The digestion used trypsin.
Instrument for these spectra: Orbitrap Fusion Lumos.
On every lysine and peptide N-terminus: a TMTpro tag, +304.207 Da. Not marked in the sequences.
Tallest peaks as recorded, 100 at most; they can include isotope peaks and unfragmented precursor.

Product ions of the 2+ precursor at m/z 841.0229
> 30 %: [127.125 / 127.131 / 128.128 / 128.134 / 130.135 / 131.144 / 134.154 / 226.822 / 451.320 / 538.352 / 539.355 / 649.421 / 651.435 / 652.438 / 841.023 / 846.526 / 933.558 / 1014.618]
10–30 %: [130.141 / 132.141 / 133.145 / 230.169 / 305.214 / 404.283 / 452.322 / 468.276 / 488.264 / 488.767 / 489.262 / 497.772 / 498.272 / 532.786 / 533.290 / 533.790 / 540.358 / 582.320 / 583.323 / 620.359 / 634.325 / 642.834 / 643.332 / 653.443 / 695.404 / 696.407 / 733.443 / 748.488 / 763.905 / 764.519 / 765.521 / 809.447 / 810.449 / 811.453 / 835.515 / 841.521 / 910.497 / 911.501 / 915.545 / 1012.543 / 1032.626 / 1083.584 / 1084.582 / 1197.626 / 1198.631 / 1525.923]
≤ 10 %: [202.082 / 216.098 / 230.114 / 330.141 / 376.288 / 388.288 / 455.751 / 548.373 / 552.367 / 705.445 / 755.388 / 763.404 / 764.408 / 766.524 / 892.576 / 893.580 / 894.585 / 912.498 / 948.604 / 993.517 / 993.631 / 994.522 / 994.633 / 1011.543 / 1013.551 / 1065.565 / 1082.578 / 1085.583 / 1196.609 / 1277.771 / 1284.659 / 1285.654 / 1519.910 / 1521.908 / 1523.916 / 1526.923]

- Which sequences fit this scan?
  VSELLSVPTK
Confidence: confident, 99%

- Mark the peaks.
  649.421 (y3) | 841.023 (prec 2+) | 451.320 (y1) | 128.128 (tag reporter) | 127.131 (tag reporter) | 128.134 (tag reporter) | 127.125 (tag reporter) | 130.135 (tag reporter) | 1014.618 (b7-H2O) | 933.558 (b6) | 131.144 (tag reporter) | 134.154 (tag reporter) | 846.526 (b5) | 132.141 (tag reporter) | 130.141 (tag reporter) | 733.443 (b4) | 915.545 (b6-H2O) | 404.283 (b1) | 452.322 (y1 isotope) | 133.145 (tag reporter) | 620.359 (b3) | 841.521 (prec 2+ isotope) | 1032.626 (b7) | 835.515 (y5) | 305.214 (tag ion) | 748.488 (y4) | 376.288 (a1) | 552.367 (y2) | 705.445 (a4) | 1277.771 (y9) | 948.604 (y6)
Probably mixed in: YNLNTTANSQLTGALLSK/3 at m/z 839.81, with 538.352 (y2) | 582.320 (b2) | 651.435 (y3) | 695.404 (b3) | 764.519 (y4) | 809.447 (b4) | 892.576 (y6) | 910.497 (b5) | 993.631 (y7) | 1011.543 (b6) | 1082.578 (b7)